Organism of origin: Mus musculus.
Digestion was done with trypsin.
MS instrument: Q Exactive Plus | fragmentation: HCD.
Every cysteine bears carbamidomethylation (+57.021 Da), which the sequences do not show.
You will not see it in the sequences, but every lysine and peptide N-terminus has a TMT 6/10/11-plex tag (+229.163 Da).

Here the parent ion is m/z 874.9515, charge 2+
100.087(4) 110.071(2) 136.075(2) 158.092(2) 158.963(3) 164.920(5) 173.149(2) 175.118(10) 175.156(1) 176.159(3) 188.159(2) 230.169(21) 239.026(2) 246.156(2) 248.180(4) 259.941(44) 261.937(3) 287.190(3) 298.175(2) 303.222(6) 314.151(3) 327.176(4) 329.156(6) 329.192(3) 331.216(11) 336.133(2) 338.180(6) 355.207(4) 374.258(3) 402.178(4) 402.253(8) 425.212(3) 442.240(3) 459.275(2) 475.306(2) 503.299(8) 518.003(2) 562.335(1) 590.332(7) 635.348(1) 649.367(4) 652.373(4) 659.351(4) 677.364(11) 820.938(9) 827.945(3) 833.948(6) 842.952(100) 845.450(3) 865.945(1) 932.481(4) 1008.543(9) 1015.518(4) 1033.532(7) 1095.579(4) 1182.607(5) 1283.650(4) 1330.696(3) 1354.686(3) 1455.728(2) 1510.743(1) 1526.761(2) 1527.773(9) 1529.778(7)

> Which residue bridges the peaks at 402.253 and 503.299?
The spacing comes out at 101.046. That corresponds to threonine (T), residue mass 101.048.

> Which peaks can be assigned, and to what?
{"175.118": "y1 +R", "331.216": "b1 +T", "402.253": "b2 +A", "503.299": "b3 +T", "590.332": "b4 +S", "677.364": "b5 +S", "845.450": "b7 +PA", "932.481": "b8 +S", "1033.532": "b9 +T", "1330.696": "b12 +PLS", "158.092": "y1-NH3", "355.207": "y3-CH4SO", "402.178": "y3-NH3", "442.240": "y4-CH4SO", "652.373": "y6-CH4SO", "1008.543": "y10-CH4SO", "1095.579": "y11-CH4SO", "1182.607": "y12-CH4SO", "1283.650": "y13-CH4SO", "1354.686": "y14-CH4SO", "659.351": "b5-H2O", "1015.518": "b9-H2O", "303.222": "a1", "374.258": "a2", "475.306": "a3", "562.335": "a4", "649.367": "a5", "842.952": "precursor-CH4SO 2+", "865.945": "precursor-H2O 2+", "298.175": "internal-PLS", "230.169": "cleaved tag"}

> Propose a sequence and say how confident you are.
{"TATSSPASTPLSPM[Oxidation]R": "very strong"}